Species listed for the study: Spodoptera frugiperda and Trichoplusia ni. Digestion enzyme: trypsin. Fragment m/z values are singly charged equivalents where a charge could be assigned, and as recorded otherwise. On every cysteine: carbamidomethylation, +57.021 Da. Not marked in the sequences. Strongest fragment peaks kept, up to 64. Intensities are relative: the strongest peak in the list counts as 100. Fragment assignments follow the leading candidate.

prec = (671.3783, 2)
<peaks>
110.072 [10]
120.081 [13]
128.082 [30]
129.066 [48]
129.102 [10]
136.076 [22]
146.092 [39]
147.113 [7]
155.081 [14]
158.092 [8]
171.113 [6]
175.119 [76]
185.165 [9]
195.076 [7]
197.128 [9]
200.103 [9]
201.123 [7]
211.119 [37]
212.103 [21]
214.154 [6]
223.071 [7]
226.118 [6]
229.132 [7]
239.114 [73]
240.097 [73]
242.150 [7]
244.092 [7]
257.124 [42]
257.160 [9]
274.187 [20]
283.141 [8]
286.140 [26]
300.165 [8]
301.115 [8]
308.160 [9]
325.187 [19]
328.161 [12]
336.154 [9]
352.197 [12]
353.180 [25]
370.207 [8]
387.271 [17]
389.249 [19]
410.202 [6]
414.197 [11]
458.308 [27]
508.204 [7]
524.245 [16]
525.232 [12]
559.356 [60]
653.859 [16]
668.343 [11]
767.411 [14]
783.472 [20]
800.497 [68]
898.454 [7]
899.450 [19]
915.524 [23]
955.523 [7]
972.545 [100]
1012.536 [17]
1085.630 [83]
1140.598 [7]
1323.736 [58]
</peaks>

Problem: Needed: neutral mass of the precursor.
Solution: Using (m/z − 1.00728) × 2, the mass is 1340.742 Da.

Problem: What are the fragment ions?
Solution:
| m/z | ion |
|---|---|
| 972.545 | y9 |
| 1085.630 | y10 |
| 175.119 | y1 |
| 239.114 | b2-H2O |
| 240.097 | b2-NH3 |
| 800.497 | y7 |
| 559.356 | y5 |
| 257.124 | b2 |
| 458.308 | y4 |
| 286.140 | int. LGD |
| 353.180 | b3-NH3 |
| 915.524 | y8 |
| 783.472 | y7-NH3 |
| 274.187 | y2 |
| 387.271 | y3 |
| 524.245 | b5-H2O |
| 352.197 | b3-H2O |
| 525.232 | b5-NH3 |
| 414.197 | int. QLGD |
| 257.160 | y2-NH3 |
| 370.207 | b3 |
| 301.115 | int. GDQ |
| 158.092 | y1-NH3 |
| 242.150 | int. QL |
| 244.092 | int. DQ |
| 229.132 | a2 |
| 955.523 | y9-NH3 |
| 171.113 | int. LG |
| 410.202 | b4-NH3 |
| 214.154 | int. QL-CO |

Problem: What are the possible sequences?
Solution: QQLGDQLTALVR - secure

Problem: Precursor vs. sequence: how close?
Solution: The calculated m/z equals 671.3779; accordingly, the error equals +0.6 ppm.